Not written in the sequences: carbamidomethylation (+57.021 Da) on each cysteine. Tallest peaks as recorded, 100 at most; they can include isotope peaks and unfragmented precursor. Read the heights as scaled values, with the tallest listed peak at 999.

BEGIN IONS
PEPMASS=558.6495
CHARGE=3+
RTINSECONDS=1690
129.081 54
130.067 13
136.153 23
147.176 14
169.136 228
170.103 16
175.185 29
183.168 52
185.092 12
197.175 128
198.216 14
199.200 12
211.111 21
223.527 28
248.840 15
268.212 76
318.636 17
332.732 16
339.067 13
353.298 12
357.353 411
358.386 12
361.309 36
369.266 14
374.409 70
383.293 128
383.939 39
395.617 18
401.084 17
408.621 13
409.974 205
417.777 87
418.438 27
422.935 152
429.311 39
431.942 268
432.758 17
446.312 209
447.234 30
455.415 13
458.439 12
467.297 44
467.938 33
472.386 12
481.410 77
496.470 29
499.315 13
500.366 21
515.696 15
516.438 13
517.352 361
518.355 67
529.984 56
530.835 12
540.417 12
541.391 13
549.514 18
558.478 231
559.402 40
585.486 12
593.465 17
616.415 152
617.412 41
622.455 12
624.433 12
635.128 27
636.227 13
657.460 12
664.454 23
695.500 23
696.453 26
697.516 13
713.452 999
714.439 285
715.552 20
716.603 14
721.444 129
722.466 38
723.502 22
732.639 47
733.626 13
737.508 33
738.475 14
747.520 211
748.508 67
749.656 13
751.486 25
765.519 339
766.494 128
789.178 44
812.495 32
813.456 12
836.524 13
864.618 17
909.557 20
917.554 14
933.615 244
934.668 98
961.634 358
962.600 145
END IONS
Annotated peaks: none
Leading candidate: PLERPATPVPVAPSSR
Confidence: 0.60
Runners-up: other (0.40)
Measured neutral mass: 1672.927 Da

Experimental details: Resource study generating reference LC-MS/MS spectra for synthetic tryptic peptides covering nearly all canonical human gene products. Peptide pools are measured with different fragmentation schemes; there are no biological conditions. Method used for fragmentation: HCD. Source: synthetic peptides.